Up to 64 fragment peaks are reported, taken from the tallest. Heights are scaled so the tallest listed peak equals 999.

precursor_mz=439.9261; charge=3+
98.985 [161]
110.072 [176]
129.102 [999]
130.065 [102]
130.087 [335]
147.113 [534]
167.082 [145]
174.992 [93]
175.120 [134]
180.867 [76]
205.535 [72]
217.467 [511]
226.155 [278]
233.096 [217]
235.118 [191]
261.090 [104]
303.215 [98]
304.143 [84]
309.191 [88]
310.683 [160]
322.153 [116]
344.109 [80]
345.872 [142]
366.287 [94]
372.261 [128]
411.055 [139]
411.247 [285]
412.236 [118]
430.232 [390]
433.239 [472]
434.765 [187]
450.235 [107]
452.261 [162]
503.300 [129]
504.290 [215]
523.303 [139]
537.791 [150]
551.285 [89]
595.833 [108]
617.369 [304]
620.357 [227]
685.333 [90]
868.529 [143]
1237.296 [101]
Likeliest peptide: KSPHPQSALPKK
Assignment confidence: 90%
Precursor mass error: +0.0 ppm | Explained intensity: 30% | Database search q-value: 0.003 | Protein match: Myb-binding protein 1A (Mybbp1a, Q7TPV4) | Location: 1302-1313 | Protein's organism: Mus musculus | Order not shown by the fragments: K1-P3, P5-L9, P10-K11
Peak identities: y1-H2O+ = 129.102; y1+ = 147.113; y1-NH3+ = 130.087; y8++ = 434.765; imm. H = 110.072; y8+ = 868.529; y9++ = 503.300; y3+ = 372.261

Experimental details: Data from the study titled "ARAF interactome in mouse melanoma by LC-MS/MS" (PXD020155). Species sampled: Mus musculus. Experimental condition: strain: NRAS-mutated mouse melanoma cells; material: cultured melanoma cells; medium: HAM F-12 with 10% fetal bovine serum; extract: anti-ARAF immunoprecipitation, on-bead tryptic digest. Cleavage enzyme: trypsin. Spectra were acquired by HCD fragmentation; the instrument was Q Exactive HF-X.